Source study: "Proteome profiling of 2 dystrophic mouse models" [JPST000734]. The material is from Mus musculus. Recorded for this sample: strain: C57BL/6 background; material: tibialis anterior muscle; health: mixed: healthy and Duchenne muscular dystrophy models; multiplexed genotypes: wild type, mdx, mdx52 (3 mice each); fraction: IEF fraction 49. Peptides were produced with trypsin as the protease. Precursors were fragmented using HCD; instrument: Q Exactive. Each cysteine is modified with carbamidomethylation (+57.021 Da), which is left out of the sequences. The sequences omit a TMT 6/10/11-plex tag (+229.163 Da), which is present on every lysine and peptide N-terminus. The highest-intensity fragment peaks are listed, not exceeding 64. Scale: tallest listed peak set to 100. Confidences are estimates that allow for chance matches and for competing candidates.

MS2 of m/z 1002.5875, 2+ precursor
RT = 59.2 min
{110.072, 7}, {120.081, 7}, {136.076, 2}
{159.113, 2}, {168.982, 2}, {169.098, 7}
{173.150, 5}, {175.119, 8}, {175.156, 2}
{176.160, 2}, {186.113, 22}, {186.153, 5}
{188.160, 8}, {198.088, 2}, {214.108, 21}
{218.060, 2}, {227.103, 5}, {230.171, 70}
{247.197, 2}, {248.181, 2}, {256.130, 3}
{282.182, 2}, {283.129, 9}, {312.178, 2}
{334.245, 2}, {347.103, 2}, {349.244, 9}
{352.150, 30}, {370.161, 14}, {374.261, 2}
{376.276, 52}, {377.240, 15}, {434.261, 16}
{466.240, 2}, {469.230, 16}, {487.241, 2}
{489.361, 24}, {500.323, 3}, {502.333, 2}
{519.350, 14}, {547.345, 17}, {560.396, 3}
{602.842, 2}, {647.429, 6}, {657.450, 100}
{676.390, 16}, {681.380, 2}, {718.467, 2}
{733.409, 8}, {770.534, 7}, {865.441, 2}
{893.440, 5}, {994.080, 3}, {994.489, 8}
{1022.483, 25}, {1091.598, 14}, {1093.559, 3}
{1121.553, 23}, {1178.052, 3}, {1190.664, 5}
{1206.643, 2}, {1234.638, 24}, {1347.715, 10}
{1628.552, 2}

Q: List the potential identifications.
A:
- FGLEGCEVLIPALK 99%

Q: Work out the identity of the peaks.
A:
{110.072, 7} ?, {120.081, 7} imm. F, {136.076, 2} ?
{159.113, 2} ?, {168.982, 2} ?, {169.098, 7} PA internal
{173.150, 5} ?, {175.119, 8} ?, {175.156, 2} ?
{176.160, 2} ?, {186.113, 22} ?, {186.153, 5} ?
{188.160, 8} ?, {198.088, 2} ?, {214.108, 21} ?
{218.060, 2} GC internal, {227.103, 5} ?, {230.171, 70} tag ion
{247.197, 2} ?, {248.181, 2} ?, {256.130, 3} ?
{282.182, 2} IPA internal, {283.129, 9} ?, {312.178, 2} ?
{334.245, 2} ?, {347.103, 2} EGC internal, {349.244, 9} a1
{352.150, 30} ?, {370.161, 14} ?, {374.261, 2} ?
{376.276, 52} y1, {377.240, 15} b1, {434.261, 16} b2
{466.240, 2} ?, {469.230, 16} ?, {487.241, 2} ?
{489.361, 24} y2, {500.323, 3} ?, {502.333, 2} ?
{519.350, 14} a3, {547.345, 17} b3, {560.396, 3} y3
{602.842, 2} ?, {647.429, 6} ?, {657.450, 100} y4
{676.390, 16} b4, {681.380, 2} ?, {718.467, 2} ?
{733.409, 8} b5, {770.534, 7} y5, {865.441, 2} a6
{893.440, 5} b6, {994.080, 3} precursor-NH3++, {994.489, 8} a7
{1022.483, 25} b7, {1091.598, 14} ?, {1093.559, 3} a8
{1121.553, 23} b8, {1178.052, 3} ?, {1190.664, 5} ?
{1206.643, 2} a9, {1234.638, 24} b9, {1347.715, 10} b10
{1628.552, 2} ?

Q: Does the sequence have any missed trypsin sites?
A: Missed sites: 0.

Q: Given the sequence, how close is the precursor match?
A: Calculated m/z 1002.5838 implies an error of +3.7 ppm.

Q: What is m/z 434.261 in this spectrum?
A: Assignment for m/z 434.261: b2, i.e. the first 2 residues (FG), charge 1+.